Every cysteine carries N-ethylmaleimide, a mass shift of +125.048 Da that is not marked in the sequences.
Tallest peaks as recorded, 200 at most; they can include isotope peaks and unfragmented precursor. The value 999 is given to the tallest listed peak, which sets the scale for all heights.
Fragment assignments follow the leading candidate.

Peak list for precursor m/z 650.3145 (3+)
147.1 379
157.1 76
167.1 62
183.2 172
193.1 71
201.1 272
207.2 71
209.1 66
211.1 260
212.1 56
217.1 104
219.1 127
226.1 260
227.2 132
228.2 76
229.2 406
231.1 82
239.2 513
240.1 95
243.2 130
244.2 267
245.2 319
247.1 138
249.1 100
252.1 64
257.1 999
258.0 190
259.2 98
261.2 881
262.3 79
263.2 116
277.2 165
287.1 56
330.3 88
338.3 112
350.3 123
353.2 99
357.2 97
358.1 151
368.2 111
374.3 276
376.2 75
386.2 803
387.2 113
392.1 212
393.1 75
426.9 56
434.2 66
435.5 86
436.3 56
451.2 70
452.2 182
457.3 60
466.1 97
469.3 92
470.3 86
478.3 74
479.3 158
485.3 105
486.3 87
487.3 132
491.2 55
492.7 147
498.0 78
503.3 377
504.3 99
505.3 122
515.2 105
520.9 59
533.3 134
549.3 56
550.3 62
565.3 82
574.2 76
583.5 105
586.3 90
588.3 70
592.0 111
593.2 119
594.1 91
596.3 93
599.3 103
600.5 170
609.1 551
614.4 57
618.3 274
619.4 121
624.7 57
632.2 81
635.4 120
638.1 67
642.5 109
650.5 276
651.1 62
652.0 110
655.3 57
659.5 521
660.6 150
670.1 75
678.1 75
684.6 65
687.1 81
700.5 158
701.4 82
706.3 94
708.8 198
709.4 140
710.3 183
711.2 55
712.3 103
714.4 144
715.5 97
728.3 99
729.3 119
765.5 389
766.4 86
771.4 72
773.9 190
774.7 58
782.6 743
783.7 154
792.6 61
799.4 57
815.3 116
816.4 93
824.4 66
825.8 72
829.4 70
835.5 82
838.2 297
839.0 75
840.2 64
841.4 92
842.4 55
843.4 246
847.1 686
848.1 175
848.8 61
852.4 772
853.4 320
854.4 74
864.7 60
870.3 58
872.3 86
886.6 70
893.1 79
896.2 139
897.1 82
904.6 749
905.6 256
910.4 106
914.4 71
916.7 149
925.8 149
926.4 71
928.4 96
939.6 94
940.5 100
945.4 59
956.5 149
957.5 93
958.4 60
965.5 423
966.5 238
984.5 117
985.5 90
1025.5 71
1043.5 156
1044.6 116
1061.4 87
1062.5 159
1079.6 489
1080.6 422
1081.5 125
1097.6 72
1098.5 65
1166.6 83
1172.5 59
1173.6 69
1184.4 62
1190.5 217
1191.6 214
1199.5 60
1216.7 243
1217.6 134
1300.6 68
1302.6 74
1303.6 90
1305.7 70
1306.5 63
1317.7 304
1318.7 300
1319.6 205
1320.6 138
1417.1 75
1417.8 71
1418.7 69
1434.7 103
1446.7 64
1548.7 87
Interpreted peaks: 147.1 (y1), 229.2 (a2), 239.2 (b2-H2O), 243.2 (y2-H2O), 244.2 (y2-NH3), 252.1 (y4²⁺), 257.1 (b2), 261.2 (y2), 357.2 (y3-NH3), 368.2 (b3-H2O), 374.3 (y3), 386.2 (b3), 387.2 (b3+i), 485.3 (y4-H2O), 492.7 (b8²⁺), 503.3 (y4), 504.3 (y4+i), 505.3 (a4), 515.2 (b4-H2O), 533.3 (b4), 549.3 (b9²⁺), 609.1 (y10²⁺), 618.3 (y5), 619.4 (y5+i), 659.5 (y11²⁺), 708.8 (y12²⁺), 765.5 (y6), 766.4 (y6+i), 782.6 (y13²⁺), 847.1 (y14²⁺), 852.4 (y7), 853.4 (y7+i), 904.6 (y15²⁺), 965.5 (y8), 984.5 (b8), 985.5 (b8+i), 1079.6 (y9), 1080.6 (y9+i), 1097.6 (b9), 1166.6 (b10-H2O), 1216.7 (y10), 1217.6 (y10+i), 1300.6 (y11-NH3), 1317.7 (y11), 1318.7 (y11+i), 1446.7 (b12)
Best candidate: (ac)-VDEFVTHNLSFDEINK (prob. 35%); alternatively none of these (prob. 65%)
Precursor neutral mass: 1947.922 Da

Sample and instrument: Species listed for the study: Homo sapiens and Mus musculus. Sample details: extract: in-gel tryptic digest. Cleaved with trypsin. Spectra were acquired by HCD fragmentation; the instrument was Orbitrap Fusion Lumos. Low-resolution MS/MS; allow 0.5 m/z on fragment masses.